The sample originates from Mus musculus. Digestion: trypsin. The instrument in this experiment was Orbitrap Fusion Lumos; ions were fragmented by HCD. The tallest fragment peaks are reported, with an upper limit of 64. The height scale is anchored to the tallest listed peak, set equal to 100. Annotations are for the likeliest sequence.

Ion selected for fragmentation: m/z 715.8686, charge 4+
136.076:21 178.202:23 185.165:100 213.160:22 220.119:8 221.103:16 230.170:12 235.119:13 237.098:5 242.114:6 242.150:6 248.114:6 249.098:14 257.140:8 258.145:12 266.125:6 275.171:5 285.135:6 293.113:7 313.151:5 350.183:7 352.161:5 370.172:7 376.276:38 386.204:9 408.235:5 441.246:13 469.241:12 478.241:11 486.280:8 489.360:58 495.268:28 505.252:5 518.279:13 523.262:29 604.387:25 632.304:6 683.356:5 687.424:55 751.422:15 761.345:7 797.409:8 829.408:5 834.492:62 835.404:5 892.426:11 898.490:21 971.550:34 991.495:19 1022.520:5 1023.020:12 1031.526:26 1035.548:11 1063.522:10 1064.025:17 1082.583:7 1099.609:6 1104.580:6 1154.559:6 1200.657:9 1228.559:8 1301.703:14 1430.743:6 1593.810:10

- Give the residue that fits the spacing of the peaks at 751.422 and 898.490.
  That is a gap of 147.068, so it matches phenylalanine (F) (residue mass 147.068).

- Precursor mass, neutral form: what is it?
  2859.445 Da, where the mass equals 4 times (m/z − 1.00728).

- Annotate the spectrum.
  [(136.076, "imm Y"), (185.165, "a2"), (213.160, "b2"), (230.170, "whole tag"), (242.114, "internal-PGS"), (258.145, "internal-SGI"), (313.151, "internal-PGSA"), (370.172, "internal-PGSAG"), (376.276, "y1"), (386.204, "internal-SGIQ"), (469.241, "internal-PGSAGV"), (486.280, "y6-CH4SO++"), (489.360, "y2"), (518.279, "y6++"), (604.387, "y3"), (683.356, "y9++"), (687.424, "y4-CH4SO"), (751.422, "y4"), (797.409, "y11-CH4SO++"), (829.408, "y11++"), (834.492, "y5-CH4SO"), (898.490, "y5"), (971.550, "y6-CH4SO"), (1031.526, "y17-CH4SO++"), (1035.548, "y6"), (1063.522, "y17++"), (1064.025, "y17++ 13C"), (1099.609, "y7-CH4SO"), (1104.580, "b12"), (1200.657, "y8-CH4SO"), (1301.703, "y9-CH4SO"), (1430.743, "y10-CH4SO"), (1593.810, "y11-CH4SO")]

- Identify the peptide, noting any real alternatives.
  LVSGIQHPGSAGVYETTQHFM[+15.9949]DIK[+229.1629] - 0.99

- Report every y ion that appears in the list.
  y1, y2, y3, y4, y5, y6, y9, y11 and y17.